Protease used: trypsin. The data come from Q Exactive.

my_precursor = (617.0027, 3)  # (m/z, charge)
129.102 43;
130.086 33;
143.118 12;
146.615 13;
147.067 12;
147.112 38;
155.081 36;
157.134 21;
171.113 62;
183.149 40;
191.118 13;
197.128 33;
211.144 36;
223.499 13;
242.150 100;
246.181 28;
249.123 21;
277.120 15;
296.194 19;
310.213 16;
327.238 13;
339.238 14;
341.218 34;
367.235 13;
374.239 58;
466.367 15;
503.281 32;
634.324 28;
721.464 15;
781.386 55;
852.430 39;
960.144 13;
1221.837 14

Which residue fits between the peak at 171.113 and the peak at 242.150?
The spacing of 71.037 matches alanine (A), whose residue mass is 71.037.

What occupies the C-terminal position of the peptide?
K, lysine.

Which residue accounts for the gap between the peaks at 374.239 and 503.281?
It works out to 129.042, which fits glutamate (E) (residue mass 129.043).

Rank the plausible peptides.
LGAIVGPLFEAFMEGAVK 0.98

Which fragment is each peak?
y1 147.11, y2 246.18, y4 374.24, y5 503.28, y6 634.32, y7 781.39, y8 852.43, b2 171.11, b3 242.15, b8 721.46, y1-H2O 129.10, y1-NH3 130.09, a2 143.12, GP internal 155.08, PL-CO internal 183.15, PL internal 211.14, FE-CO internal 249.12, FE internal 277.12, GAIV internal 341.22, IVGP internal 367.24

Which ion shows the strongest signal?
It is b3 at m/z 242.150: the first 3 residues (LGA), charge 1+.

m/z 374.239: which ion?
m/z: 374.239 | Ion: y4 | Description: the last 4 residues (GAVK), charge 1+

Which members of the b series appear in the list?
b2, b3 and b8.